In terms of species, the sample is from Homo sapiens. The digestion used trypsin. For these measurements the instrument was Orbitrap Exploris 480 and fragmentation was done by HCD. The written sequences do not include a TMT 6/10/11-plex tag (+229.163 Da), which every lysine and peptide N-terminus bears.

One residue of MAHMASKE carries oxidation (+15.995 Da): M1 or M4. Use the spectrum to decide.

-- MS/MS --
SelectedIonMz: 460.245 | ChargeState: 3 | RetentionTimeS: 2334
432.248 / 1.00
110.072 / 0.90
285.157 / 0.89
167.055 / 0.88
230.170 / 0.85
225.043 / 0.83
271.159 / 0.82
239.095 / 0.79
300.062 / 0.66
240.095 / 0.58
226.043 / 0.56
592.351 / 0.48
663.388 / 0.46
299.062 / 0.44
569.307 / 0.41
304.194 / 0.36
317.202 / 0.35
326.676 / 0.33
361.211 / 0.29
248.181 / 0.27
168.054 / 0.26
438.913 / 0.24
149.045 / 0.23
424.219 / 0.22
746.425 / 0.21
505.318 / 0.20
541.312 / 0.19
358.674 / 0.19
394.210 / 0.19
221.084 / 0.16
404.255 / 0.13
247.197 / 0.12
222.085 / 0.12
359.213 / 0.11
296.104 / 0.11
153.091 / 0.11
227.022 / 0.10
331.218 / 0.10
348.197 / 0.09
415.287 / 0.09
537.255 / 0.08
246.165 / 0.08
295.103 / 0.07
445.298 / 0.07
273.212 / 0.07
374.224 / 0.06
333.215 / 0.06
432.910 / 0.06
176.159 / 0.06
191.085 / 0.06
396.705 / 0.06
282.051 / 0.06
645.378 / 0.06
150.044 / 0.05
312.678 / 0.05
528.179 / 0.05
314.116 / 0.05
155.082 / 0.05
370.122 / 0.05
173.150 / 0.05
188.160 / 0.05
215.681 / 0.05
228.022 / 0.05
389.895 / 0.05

Evidence: b3 2+ at 285.157, b2 at 432.248 and b3 at 569.307. Fits M4. Does not fit M1. The answer is M4, corresponding to MAHM[Oxidation]ASKE.

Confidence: 0.99
Assignments:
  432.248 b2
  110.072 imm H
  285.157 b3 2+
  230.170 tag ion
  592.351 y3
  663.388 y4
  569.307 b3
  361.211 b1
  438.913 parent-CH4SO 3+
  746.425 y5-CH4SO
  505.318 y2
  541.312 a3
  358.674 b4 2+
  404.255 a2
  333.215 a1
  645.378 y4-H2O